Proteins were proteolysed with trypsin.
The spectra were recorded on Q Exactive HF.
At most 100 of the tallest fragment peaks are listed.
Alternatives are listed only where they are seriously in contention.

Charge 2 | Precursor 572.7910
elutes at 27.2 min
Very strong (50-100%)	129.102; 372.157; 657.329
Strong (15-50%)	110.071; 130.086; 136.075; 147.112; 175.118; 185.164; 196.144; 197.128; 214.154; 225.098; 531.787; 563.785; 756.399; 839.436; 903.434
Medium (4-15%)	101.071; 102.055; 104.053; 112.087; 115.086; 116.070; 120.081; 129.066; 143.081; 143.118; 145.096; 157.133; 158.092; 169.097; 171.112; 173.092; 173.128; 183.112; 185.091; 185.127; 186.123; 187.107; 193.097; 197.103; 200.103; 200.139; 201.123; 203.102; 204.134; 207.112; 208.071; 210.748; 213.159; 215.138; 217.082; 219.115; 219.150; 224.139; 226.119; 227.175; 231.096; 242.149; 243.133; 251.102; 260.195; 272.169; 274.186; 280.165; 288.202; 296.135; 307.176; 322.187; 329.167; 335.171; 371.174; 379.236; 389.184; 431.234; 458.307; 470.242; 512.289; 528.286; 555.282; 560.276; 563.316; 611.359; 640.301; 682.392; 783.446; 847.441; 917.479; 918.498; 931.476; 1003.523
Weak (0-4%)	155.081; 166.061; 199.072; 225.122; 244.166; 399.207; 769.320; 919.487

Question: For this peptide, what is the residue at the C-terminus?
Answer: Arginine (R)

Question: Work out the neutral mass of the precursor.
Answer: With 1.00728 as the proton mass, (m/z − 1.00728) × 2 = 1143.567 Da.

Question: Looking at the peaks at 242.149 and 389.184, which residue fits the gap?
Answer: Taking the difference yields 147.035, in agreement with methionine (M) with oxidation, residue mass 147.035.

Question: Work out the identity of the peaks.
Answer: 175.118 -> y1, 431.234 -> y3, 560.276 -> y4, 657.329 -> y5, 329.167 -> y5++, 756.399 -> y6, 903.434 -> y7, 242.149 -> b2, 389.184 -> b3, 158.092 -> y1-NH3, 640.301 -> y5-NH3, 839.436 -> y7-CH4SO, 224.139 -> b2-H2O, 225.122 -> b2-NH3, 371.174 -> b3-H2O, 372.157 -> b3-NH3, 470.242 -> b4-H2O, 101.071 -> a1, 214.154 -> a2, 563.785 -> prec-H2O++, 102.055 -> imm(E), 104.053 -> imm(M), 112.087 -> imm(R-NH3)

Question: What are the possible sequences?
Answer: QLM[+15.9949]VPEQQR
Confidence: confident

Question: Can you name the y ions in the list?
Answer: y1, y3, y4, y5, y6 and y7.

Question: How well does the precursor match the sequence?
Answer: The theoretical value, m/z 572.7926, yields a relative error of -2.8 ppm.

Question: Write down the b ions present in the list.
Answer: b2 and b3.